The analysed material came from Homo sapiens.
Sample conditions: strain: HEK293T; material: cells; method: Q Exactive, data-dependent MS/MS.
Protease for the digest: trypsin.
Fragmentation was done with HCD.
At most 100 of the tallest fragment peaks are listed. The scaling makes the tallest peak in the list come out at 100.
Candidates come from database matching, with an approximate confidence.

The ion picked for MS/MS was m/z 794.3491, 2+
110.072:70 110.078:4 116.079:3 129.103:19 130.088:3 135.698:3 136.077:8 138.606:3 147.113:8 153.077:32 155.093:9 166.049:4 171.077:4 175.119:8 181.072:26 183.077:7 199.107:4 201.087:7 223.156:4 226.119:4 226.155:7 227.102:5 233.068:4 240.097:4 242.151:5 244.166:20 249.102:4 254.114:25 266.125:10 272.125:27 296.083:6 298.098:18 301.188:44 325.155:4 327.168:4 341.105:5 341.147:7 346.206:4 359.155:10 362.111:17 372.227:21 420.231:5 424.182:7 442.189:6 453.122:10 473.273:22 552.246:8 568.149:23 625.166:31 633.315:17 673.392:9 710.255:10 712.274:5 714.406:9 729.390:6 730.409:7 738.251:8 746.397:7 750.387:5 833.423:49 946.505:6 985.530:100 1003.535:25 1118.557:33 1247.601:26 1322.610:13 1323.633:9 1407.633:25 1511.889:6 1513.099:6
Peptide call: [Carbamyl]-HC[Carbamidomethyl]EDGIC[Carbamidomethyl]TVTAGPK
Confidence in the match: near certain
Modified residues: carbamylation on the N-terminus, carbamidomethylation on C2 and carbamidomethylation on C7 | Calculated mass: 1586.6817 Da | Mass error: +1.2 ppm | Intensity explained: 47% | Bonds covered: 12 of 13 | From protein: Nuclear factor NF-kappa-B p105 subunit (NFKB1, P19838) | Position in protein: 117-130 | Taxon: Homo sapiens | Neutral mass: 1586.684 Da | Residues the ladder does not order: T8-V9
Peak assignments: y1 = 147.113, y2 = 244.166, y3 = 301.188, y4 = 372.227, y5 = 473.273, y7 = 673.392, y8 = 833.423, y9 = 946.505, y10 = 1003.535, y11 = 1118.557, y12 = 1247.601, y13 = 1407.633, b1 = 181.072, b2 = 341.105, y1-H2O = 129.103, y1-NH3 = 130.088, y2-H2O = 226.155, a1 = 153.077, internal AGP = 226.119, internal TAGP = 327.168, imm H = 110.072